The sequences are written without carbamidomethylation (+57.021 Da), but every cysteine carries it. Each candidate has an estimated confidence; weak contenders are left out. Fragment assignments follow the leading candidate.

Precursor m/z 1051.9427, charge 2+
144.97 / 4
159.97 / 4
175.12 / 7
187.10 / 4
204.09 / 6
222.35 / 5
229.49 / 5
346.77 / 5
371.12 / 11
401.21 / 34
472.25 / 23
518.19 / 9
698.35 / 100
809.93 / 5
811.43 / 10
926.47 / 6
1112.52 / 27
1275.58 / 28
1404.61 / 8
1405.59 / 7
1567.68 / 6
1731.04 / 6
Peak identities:
175.12: y(1)
401.21: y(3)
472.25: y(4)
698.35: y(6)
811.43: y(7)
1112.52: y(10)
1275.58: y(11)
1404.61: y(12)
1567.68: y(13)
371.12: b(4)-H2O
518.19: b(5)-H2O
Proposed peptide: DDGTFYEYGEDIPEAPER [almost certain, 99%]
PTMs: none
Molecular formula: C92H127N21O36
Monoisotopic mass: 2101.8753 Da
Precursor error: -2.1 ppm
Backbone bonds with an ion: 9 of 17

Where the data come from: Species of origin: Trichoplax sp. H2. Enzyme: trypsin. Fragmentation by HCD; spectra measured on Q Exactive.